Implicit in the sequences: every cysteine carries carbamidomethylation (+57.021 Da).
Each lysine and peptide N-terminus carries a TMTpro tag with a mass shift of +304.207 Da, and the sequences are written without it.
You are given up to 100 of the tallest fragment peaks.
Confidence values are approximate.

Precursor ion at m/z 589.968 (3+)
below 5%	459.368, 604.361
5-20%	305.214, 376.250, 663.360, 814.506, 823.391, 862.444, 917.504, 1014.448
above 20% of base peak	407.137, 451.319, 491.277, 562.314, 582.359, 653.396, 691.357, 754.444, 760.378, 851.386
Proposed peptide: ADAECYTAMK
Estimated confidence: 99%
Other possibilities: nothing close
Backbone bonds with an ion: 9 of 9
Protein's organism: Homo sapiens
Order not shown by the fragments: none
What each peak is: 305.214 is cleaved tag | 376.250 is b1 | 451.319 is y1 | 491.277 is b2 | 562.314 is b3 | 582.359 is y2 | 653.396 is y3 | 663.360 is a4 | 691.357 is b4 | 754.444 is y4 | 823.391 is a5 | 851.386 is b5 | 917.504 is y5 | 1014.448 is b6

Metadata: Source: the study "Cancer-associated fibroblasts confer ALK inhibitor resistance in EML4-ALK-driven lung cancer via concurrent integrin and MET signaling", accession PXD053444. Taxon: Homo sapiens. Sample details: run type: fraction series; extract: whole proteome (no phospho-enrichment); tmt channels: vehicle (DMSO) or ALK inhibitor (AL1), monoculture or coculture with fibroblasts, 4 replicates each; fraction: 11. Peptides were produced with trypsin as the protease. Run on Q Exactive.